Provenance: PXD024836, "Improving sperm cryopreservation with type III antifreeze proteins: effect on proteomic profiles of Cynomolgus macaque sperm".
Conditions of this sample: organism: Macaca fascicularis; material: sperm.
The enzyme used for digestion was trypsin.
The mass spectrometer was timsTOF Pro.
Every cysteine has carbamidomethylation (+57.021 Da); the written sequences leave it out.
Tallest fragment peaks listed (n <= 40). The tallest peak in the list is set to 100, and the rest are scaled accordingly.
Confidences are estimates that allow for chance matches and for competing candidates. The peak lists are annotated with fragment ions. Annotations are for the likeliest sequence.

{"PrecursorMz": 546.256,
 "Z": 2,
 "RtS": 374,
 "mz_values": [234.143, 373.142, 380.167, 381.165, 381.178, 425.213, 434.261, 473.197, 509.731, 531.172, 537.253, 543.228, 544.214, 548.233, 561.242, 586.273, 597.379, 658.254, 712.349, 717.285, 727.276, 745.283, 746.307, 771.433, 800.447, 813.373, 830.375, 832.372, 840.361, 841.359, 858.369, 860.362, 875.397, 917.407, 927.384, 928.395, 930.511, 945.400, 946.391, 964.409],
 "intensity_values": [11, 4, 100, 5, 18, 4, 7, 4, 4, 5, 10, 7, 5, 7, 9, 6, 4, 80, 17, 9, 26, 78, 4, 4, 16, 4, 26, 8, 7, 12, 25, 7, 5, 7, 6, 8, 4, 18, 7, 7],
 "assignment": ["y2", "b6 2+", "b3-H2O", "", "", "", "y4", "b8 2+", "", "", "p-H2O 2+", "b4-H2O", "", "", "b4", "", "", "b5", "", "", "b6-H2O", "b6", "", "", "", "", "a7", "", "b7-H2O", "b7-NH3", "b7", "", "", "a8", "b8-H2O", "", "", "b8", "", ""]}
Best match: HPYYN[Ammonia-loss]SISK
Reliability: more likely than not
Precursor neutral mass: 1090.497 Da